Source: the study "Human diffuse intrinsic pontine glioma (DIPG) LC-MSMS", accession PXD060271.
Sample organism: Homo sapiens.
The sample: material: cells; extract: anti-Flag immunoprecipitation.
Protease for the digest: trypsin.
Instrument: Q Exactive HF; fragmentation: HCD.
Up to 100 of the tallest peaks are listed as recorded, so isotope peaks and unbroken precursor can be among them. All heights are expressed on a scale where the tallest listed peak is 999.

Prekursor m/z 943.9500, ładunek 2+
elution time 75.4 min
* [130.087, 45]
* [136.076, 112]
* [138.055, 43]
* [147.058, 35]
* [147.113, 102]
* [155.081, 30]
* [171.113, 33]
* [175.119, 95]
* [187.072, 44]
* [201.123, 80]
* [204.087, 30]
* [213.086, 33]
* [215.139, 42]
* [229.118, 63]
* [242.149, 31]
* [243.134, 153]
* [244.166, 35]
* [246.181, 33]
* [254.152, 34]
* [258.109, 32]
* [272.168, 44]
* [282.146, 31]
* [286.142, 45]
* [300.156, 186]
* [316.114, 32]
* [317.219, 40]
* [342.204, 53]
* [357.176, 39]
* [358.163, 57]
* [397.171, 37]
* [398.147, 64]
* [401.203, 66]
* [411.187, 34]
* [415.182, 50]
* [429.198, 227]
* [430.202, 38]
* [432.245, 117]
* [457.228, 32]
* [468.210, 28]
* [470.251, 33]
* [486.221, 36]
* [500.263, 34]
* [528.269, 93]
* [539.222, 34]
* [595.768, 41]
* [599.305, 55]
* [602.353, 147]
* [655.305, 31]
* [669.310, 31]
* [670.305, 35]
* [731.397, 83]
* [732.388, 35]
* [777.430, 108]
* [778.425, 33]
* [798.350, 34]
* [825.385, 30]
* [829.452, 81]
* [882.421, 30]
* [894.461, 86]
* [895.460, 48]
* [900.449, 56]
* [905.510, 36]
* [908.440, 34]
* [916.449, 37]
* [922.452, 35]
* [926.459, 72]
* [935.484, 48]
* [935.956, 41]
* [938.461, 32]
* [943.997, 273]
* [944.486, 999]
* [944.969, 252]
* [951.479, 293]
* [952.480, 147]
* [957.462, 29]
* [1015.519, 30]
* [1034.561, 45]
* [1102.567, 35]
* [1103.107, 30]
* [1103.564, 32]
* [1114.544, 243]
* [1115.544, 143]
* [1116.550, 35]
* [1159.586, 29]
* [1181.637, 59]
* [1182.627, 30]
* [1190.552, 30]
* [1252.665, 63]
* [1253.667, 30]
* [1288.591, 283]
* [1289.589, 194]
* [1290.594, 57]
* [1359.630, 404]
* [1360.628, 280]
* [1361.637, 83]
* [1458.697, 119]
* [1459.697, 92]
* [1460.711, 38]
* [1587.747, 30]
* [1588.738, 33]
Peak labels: 130.087 (y1-NH3); 136.076 (Y immonium); 147.113 (y1); 171.113 (int VA); 187.072 (b2); 201.123 (int DI-CO); 215.139 (int IE-CO); 229.118 (int DI); 243.134 (int IE); 246.181 (y2); 282.146 (b3-H2O); 286.142 (int GID); 300.156 (b3); 317.219 (y3); 342.204 (int IEV); 357.176 (int GIDA); 358.163 (int DIE); 401.203 (a4); 411.187 (b4-H2O); 415.182 (int EGID); 429.198 (b4); 430.202 (b4 isotope); 432.245 (y4); 457.228 (int DIEV); 528.269 (b5); 599.305 (b6); 602.353 (y6); 731.397 (y7); 894.461 (y8); 895.460 (y8 isotope); 908.440 (y16++); 951.479 (y9); 952.480 (y9 isotope); 1114.544 (y10); 1115.544 (y10 isotope); 1116.550 (y10 2nd isotope); 1288.591 (y11); 1289.589 (y11 isotope); 1290.594 (y11 2nd isotope); 1359.630 (y12); 1360.628 (y12 isotope); 1361.637 (y12 2nd isotope); 1458.697 (y13); 1459.697 (y13 isotope); 1460.711 (y13 2nd isotope); 1587.747 (y14); 1588.738 (y14 isotope)
Top hit: ADIEVAC[Propionamide]YGYEGIDAVK (90%)
Modifications: propionamide on C7
Elemental formula: C83H127N19O29S
Calculated mass: 1885.8768 Da
Precursor mass error: +4.6 ppm
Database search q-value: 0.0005
Species: Homo sapiens
Neutral mass: 1885.885 Da